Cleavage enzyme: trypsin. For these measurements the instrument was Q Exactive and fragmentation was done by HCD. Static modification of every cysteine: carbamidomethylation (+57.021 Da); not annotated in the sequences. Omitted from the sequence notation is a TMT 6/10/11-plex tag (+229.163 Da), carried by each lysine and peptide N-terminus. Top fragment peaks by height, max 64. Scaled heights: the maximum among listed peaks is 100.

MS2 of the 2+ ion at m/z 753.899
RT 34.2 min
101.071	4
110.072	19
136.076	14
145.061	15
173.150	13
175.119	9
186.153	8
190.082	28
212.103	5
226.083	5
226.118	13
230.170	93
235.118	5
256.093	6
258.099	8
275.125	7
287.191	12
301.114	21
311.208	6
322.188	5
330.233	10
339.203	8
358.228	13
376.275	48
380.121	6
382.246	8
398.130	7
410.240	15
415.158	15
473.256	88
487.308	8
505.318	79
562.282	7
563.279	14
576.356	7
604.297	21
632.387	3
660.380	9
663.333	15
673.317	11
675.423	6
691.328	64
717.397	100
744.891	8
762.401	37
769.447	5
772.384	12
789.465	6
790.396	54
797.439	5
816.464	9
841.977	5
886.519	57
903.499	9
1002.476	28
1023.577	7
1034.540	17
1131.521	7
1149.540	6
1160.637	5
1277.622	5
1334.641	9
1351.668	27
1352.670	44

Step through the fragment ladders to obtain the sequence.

The precursor is at m/z 753.899, its charge is 2+, and its neutral mass is 1505.783 Da.

y series, C-terminal end first, starting from the mass of water plus a proton (19.018):
y1 376.275: +357.257 = K(+229.16)
y2 505.318: +129.043 = E
y4 717.397: +212.079 = possibly D + P (order not shown)
y5 816.464: +99.067 = V
y6 903.499: +87.035 = S
y7 1034.540: +131.041 = M
Mass difference, last y ion to MH+: 472.25 = possibly D + Q, or E + N, or G + W, after taking off the terminal +229.16 (order not shown)

b ladder as read from the N-terminus, with a proton (1.007) as the base:
b1 287.191: +286.184 = G with the terminal +229.16
b2 358.228: +71.037 = A
b3 473.256: +115.028 = D
b4 604.297: +131.041 = M
b5 691.328: +87.031 = S
b6 790.396: +99.068 = V
b8 1002.476: +212.080 = possibly D + P (order not shown)
b9 1131.521: +129.045 = E
Whole peptide (MH+, less water) minus the last b ion: 357.26 = K(+229.16)

These steps get as far as GADMSV(212.080 Da)EK, leaving the gaps open.

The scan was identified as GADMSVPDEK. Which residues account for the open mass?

212.080 Da is PD, whose residues add up to 212.080.
Calculated mass 1505.780 Da; observed 1505.783 Da.

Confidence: very strong, 99%
Interpreted peaks: 717.397 (y4); 230.170 (tag ion); 473.256 (b3); 505.318 (y2); 691.328 (b5); 790.396 (b6); 376.275 (y1); 762.401 (a6); 1002.476 (b8); 604.297 (b4); 1034.540 (y7); 663.333 (a5); 358.228 (b2); 772.384 (b6-H2O); 287.191 (b1); 673.317 (b5-H2O); 330.233 (a2); 903.499 (y6); 816.464 (y5); 487.308 (y2-H2O); 744.891 (prec-H2O²⁺); 1131.521 (b9)